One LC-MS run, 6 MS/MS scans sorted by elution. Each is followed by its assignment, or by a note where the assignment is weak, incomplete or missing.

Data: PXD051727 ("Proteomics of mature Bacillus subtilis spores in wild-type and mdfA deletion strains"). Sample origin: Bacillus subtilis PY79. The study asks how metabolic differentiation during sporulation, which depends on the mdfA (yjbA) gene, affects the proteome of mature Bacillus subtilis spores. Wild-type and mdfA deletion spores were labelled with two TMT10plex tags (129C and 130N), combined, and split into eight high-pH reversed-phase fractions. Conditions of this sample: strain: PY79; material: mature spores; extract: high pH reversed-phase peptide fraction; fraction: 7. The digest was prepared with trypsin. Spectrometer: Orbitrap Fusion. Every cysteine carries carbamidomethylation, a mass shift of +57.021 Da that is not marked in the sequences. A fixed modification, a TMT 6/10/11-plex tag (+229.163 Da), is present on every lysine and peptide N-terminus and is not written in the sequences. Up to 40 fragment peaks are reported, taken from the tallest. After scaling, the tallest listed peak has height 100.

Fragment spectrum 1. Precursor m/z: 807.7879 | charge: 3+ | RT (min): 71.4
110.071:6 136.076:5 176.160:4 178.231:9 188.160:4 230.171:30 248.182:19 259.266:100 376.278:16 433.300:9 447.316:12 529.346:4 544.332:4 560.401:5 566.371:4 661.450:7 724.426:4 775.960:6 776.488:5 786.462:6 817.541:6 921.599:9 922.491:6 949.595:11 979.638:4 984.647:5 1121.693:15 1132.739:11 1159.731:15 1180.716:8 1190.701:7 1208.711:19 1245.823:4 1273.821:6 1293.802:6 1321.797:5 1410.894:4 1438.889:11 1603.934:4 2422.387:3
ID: YKGSLNSLIDM(ox)YQGK isolated at M+1
Estimated probability: 90%
Next best: none
Identified fragments: 230.171 (tag ion), 1208.711 (b_7+), 376.278 (y_1+), 433.300 (y_2+), 1180.716 (a_7+), 1190.701 (b_7-H2O+), 1293.802 (a_8+), 922.491 (y_6-CH4SO+), 136.076 (Imm-Y), 1321.797 (b_8+), 724.426 (y_4+), 544.332 (y_3-NH3+)

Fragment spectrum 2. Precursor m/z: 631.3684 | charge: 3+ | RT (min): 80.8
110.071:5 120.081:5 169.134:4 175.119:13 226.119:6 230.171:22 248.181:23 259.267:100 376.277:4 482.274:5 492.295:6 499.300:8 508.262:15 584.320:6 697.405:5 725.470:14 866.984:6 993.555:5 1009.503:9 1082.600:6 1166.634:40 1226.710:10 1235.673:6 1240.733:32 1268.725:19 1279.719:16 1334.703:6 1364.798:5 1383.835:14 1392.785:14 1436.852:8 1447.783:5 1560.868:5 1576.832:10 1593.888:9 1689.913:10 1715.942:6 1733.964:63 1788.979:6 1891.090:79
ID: YDWKDILPQVR isolated at M+1
Estimated probability: 99%
Next best: none
Identified fragments: 1891.090 (p+), 1166.634 (b_5+), 230.171 (tag ion), 1279.719 (b_6+), 508.262 (b_2+), 1383.835 (y_9+), 725.470 (y_6+), 1392.785 (b_7+), 175.119 (y_1+), 499.300 (y_4+), 482.274 (y_4-NH3+), 1364.798 (a_7+)

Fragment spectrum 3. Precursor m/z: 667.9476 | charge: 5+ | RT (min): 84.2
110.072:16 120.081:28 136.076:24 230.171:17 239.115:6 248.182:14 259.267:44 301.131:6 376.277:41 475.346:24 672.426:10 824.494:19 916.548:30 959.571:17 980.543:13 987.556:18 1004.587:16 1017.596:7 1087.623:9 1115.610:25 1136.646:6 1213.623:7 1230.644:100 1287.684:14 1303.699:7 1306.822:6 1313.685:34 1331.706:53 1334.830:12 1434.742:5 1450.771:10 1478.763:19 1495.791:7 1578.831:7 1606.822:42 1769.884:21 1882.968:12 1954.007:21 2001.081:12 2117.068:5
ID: RVPGANYQDTFQYLAYHTPFGGM(ox)VK isolated at M+1
Estimated probability: 95%
Next best: none
Identified fragments: 1230.644 (b_9+), 1331.706 (b_10+), 1606.822 (b_12+), 376.277 (y_1+), 1313.685 (b_10-H2O+), 916.548 (y_7-CH4SO+), 120.081 (Imm-F), 1115.610 (b_8+), 475.346 (y_2+), 136.076 (Imm-Y), 1769.884 (b_13+), 1954.007 (b_15+), 1478.763 (b_11+), 824.494 (b_6+), 987.556 (b_7+), 230.171 (tag ion), 110.072 (Imm-H), 980.543 (y_7+), 1882.968 (b_14+), 1450.771 (a_11+), 672.426 (y_5-CH4SO+), 1087.623 (a_8+), 1578.831 (a_12+), 1303.699 (a_10+), 1017.596 (y_8-CH4SO+), 1213.623 (b_9-NH3+), 301.131 (internal YH), 239.115 (internal HT), 2117.068 (b_16+), 1434.742 (y_11-H2O+)

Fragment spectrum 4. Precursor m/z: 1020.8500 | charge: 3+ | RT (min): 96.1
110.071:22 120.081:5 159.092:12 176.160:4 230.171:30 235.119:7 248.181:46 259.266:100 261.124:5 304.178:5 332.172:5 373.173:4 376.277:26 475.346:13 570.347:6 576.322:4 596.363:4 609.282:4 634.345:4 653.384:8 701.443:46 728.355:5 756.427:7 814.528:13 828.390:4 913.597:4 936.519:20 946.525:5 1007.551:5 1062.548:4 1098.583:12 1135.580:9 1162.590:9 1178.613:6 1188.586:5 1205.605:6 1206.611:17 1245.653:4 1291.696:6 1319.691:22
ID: M(ox)GTVWINDFHPYFAQAPWGGYK isolated at M+1
Estimated probability: 90%
Next best: none
Identified fragments: 230.171 (tag ion), 376.277 (y_1+), 110.071 (Imm-H), 936.519 (y_6+), 1098.583 (b_8-CH4SO+), 159.092 (Imm-W), 1162.590 (b_8+), 653.384 (y_4+), 756.427 (b_5-CH4SO+), 570.347 (b_4-CH4SO+), 120.081 (Imm-F), 1007.551 (y_7+), 634.345 (b_4+), 596.363 (y_3+), 1245.653 (b_9-CH4SO+)

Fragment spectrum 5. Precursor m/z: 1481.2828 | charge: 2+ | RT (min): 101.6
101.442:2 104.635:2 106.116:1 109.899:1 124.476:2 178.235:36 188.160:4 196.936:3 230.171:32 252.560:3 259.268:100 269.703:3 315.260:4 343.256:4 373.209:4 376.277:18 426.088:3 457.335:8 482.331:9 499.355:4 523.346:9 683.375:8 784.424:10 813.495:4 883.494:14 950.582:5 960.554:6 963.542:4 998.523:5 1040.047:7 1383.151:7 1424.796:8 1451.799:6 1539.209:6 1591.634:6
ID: LRPSFFPFTEPSVEVDVTCFK isolated at M+1
Estimated probability: 90%
Next best: none
Identified fragments: 230.171 (tag ion), 376.277 (y_1+), 883.494 (y_5+), 784.424 (y_4+), 482.331 (b_2-NH3+), 523.346 (y_2+), 683.375 (y_3+), 1451.799 (b_10+), 960.554 (b_6-NH3+), 998.523 (y_6+), 315.260 (a_1+), 499.355 (b_2+), 343.256 (b_1+)

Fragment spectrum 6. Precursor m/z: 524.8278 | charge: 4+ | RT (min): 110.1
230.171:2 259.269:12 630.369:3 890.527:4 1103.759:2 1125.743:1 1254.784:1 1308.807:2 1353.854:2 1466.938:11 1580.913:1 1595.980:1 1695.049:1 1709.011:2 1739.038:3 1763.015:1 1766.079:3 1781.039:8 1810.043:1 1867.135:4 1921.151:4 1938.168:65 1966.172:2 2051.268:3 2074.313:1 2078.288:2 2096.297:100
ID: TAVELVESLLGKK and a sodium ion in place of a proton (+21.982 Da), position not fixed by the fragments
Estimated probability: 40%
Next best: something unlisted (60%)
Identified fragments: 2096.297 (p+), 1466.938 (y_9+), 1766.079 (y_12+), 630.369 (b_4+), 230.171 (tag ion), 1103.759 (y_6+), 1353.854 (y_8+), 1254.784 (y_7+), 1595.980 (y_10+), 1695.049 (y_11+)